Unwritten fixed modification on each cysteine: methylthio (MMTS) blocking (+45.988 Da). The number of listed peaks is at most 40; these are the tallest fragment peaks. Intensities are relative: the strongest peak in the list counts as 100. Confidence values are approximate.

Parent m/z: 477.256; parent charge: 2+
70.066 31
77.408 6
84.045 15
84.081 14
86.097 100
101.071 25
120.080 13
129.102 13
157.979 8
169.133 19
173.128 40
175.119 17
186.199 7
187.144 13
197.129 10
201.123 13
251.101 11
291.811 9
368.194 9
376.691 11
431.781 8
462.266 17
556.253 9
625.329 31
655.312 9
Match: LSQYSSLR (0.98)
PTMs: none
Calculated monoisotopic mass: 952.4978 Da
Share of listed intensity explained: 61%
Bonds covered: 4 of 7
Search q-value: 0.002
Species: Diaphorina citri
Precursor neutral mass: 952.497 Da
Labelled peaks:
m/z 84.05: Q-NH3 immonium
m/z 86.10: L/I immonium
m/z 101.07: Q immonium
m/z 173.13: a2+
m/z 175.12: y1+
m/z 201.12: b2+
m/z 251.10: YS internal
m/z 368.19: y6-H2O++
m/z 462.27: y4+
m/z 625.33: y5+

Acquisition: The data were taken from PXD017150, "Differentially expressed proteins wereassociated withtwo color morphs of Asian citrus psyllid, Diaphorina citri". The biological source of the sample is Diaphorina citri. The proteins were cleaved with trypsin. The instrument used was Q Exactive.